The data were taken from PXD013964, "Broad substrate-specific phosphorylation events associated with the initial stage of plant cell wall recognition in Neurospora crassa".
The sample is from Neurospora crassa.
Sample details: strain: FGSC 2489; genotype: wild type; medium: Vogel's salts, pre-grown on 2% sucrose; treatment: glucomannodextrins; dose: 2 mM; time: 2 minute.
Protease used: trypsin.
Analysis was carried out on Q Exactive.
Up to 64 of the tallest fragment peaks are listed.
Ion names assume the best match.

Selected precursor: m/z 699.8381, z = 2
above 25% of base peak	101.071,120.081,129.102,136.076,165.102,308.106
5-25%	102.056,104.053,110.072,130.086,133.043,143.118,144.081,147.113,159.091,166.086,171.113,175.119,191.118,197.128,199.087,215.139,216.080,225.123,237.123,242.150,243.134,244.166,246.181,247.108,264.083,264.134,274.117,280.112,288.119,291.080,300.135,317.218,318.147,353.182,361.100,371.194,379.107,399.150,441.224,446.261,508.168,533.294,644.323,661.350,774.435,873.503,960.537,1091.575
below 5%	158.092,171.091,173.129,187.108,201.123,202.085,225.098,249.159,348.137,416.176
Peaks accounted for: imm(Q) (101.071) | imm(E) (102.056) | imm(M) (104.053) | imm(F) (120.081) | y1-18 (129.102) | y1-17 (130.086) | imm(C(cam)) (133.043) | y1 (147.113) | y2 (246.181) | a2 (280.112) | int(SEA) (288.119) | int(MSV-18) (300.135) | b2 (308.106) | y3 (317.218) | int(MSV) (318.147) | int(C(cam)MS-18) (361.100) | int(C(cam)MS) (379.107) | int(QSEA) (416.176) | y4 (446.261) | b4-18 (508.168) | y5 (533.294) | y6-17 (644.323) | y6 (661.350) | y7 (774.435) | y8 (873.503) | y9 (960.537) | y10 (1091.575)
First choice: FC(cam)MSVLQSEAVK, almost certain
Modified residues: carbamidomethylation on C2; Calculated monoisotopic mass: 1397.6683 Da; Precursor mass error: -4.8 ppm; Explained intensity: 52%; Bonds covered: 10 of 11; Taxon: Neurospora crassa; Precursor neutral mass: 1397.662 Da; Stretches of unproven order: F1-C2